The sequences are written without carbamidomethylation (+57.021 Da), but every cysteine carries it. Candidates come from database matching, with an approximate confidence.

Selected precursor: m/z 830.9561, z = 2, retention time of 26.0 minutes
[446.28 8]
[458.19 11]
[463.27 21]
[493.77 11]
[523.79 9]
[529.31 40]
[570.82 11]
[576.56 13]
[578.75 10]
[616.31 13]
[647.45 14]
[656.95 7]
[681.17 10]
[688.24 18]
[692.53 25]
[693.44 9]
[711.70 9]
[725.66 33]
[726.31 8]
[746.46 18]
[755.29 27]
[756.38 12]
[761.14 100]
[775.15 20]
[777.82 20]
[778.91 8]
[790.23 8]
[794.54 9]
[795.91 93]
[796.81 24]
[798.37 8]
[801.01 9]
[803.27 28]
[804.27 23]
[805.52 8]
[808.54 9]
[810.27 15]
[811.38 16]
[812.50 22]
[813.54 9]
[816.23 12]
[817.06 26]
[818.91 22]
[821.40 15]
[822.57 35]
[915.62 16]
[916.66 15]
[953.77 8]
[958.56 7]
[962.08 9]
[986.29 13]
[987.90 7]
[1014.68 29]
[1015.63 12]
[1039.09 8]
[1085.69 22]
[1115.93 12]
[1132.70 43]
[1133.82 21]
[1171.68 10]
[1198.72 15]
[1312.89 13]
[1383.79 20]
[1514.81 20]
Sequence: RKEDSSLVVALNAMK, 99%
PTMs: none
Formula: C70H125N21O23S
Calculated mass: 1659.8978 Da
Error: -0.1 ppm
Matched intensity: 32%
Bond coverage: 10 of 14
From protein: Phosphate acyltransferase (plsX, A0ABT5UUI9)
Measured neutral mass: 1659.898 Da
Fragment assignments: 463.27 (y4), 647.45 (y6), 746.46 (y7), 958.56 (y9), 1132.70 (y11), 529.31 (b4), 616.31 (b5), 915.62 (b8), 1014.68 (b9), 1085.69 (b10), 1198.72 (b11), 1312.89 (b12), 656.95 (b12++), 1383.79 (b13), 692.53 (b13++), 1514.81 (b14), 446.28 (y4-NH3), 798.37 (b7-H2O), 1015.63 (b9 13C), 1133.82 (y11 13C)

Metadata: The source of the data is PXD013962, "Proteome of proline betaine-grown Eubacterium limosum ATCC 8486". The origin of the sample is Eubacterium limosum. The study asks which enzymes let the human gut acetogen Eubacterium limosum demethylate proline betaine to N-methyl proline. Cells grown on defined medium with proline betaine were profiled by proteomics, and the proteomes were compared with lactate-grown cells to find the proline betaine:tetrahydrofolate methyltransferase system. Conditions of this sample: strain: ATCC 8486; material: cells; medium: defined medium with 50 mM proline betaine; treatment: growth substrate proline betaine. Digestion enzyme: trypsin. Acquisition was done on Orbitrap Fusion. Low-resolution MS/MS; allow 0.5 m/z on fragment masses.